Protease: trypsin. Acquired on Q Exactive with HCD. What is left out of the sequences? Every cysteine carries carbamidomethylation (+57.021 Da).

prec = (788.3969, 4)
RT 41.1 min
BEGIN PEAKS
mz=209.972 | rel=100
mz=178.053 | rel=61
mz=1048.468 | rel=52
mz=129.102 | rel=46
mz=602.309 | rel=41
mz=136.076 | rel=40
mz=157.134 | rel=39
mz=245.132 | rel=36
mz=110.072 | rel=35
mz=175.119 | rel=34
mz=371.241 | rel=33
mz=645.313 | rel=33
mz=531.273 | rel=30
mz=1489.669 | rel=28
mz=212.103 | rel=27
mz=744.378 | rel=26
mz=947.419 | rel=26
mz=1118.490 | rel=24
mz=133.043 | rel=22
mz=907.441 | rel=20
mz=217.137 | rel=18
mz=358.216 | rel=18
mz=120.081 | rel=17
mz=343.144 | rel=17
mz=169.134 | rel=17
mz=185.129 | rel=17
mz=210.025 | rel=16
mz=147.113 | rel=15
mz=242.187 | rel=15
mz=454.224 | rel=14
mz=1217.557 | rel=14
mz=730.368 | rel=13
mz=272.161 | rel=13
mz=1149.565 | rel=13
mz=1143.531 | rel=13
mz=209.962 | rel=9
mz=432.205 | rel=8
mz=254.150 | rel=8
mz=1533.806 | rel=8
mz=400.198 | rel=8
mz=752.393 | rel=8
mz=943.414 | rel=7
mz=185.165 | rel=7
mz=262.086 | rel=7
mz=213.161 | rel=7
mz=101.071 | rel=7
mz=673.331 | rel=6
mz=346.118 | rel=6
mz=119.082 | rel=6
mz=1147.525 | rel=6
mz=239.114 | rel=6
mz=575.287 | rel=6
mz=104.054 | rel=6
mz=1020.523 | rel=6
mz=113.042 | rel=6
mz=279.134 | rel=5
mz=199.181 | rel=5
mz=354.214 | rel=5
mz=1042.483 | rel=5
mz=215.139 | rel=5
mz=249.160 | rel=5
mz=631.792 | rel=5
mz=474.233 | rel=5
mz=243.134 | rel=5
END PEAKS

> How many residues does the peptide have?
The peptide has 28 residues.

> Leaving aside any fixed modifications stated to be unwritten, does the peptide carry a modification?
Nope.

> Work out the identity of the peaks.
Imm-Q	101.071
Imm-M	104.054
Imm-H	110.072
Imm-C(cam)	133.043
Imm-Y	136.076
a2	157.134
y1	175.119
b2	185.129
internal PN	212.103
internal TL	215.139
internal LK	242.187
internal LE	243.134
internal GTL-H2O	254.150
internal TC	262.086
internal GTL	272.161
internal PNM	343.144
internal CGQ	346.118
y3-NH3	354.214
y3	371.241
internal HVY	400.198
b8++	454.224
y4	531.273
b10++	575.287
y5	602.309
b6	645.313
y6	730.368
b7	744.378
b8	907.441
y8	947.419
b9	1020.523
y9	1048.468
y10	1147.525
b10	1149.565
y13	1489.669
b14	1533.806

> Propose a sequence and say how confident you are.
ALADHHVYLEGTLLKPNMVTCGQACPVR
Chance of being right: 99%
Other contenders: none

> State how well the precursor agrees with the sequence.
Calculation gives m/z 788.3966, hence an error of +0.4 ppm.

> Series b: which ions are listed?
b2, b6, b7, b8, b9, b10 and b14.